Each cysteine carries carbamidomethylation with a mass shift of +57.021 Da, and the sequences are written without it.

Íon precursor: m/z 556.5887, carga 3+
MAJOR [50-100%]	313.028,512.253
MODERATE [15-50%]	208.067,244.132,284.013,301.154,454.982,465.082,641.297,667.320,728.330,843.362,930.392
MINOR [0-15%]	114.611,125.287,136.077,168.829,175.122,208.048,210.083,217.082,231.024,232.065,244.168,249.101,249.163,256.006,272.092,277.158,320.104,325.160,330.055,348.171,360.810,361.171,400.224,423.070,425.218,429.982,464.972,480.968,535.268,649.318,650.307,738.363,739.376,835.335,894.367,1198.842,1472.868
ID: KHVTSNASDSESSYR
Estimated confidence: 99%
Alternative assignments: none in contention
Mods: none; Precursor mass error: -6.2 ppm; Bonds covered: 7 of 14; Protein match: Disks large homolog 1 (DLG1, Q12959); Location: 680-694; Residues whose order the peaks leave open: K1-A7, S13-Y14
Peak identities:
175.12 y1
425.22 y3
512.25 y4
641.30 y5
728.33 y6
843.36 y7
930.39 y8
136.08 imm. Y

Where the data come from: Sample origin: Homo sapiens. The method of fragmentation was HCD.